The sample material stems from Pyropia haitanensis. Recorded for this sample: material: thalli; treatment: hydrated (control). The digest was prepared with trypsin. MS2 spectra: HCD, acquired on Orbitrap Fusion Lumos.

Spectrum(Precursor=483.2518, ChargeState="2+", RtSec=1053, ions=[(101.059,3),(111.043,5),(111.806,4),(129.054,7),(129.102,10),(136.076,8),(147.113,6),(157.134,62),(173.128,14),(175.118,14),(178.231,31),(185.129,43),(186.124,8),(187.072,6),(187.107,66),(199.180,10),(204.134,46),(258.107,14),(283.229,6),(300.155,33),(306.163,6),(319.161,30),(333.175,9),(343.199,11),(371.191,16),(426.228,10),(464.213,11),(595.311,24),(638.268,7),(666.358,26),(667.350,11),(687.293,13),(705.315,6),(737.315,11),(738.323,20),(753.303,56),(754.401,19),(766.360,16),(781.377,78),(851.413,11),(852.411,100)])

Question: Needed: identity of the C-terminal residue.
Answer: The residue is lysine (K).

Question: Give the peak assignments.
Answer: 147.113 y1, 204.134 y2, 319.161 y3, 595.311 y5, 781.377 y7, 852.411 y8, 185.129 b2, 300.155 b3, 371.191 b4, 129.102 y1-H2O, 186.124 y2-H2O, 187.107 y2-NH3, 464.213 y4-H2O, 157.134 a2, 343.199 a4, 187.072 int AD, 258.107 int ADA, 136.076 Imm-Y

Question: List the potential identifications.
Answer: {"IADAIYDGK": "99%"}

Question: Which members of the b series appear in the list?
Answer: b2, b3 and b4.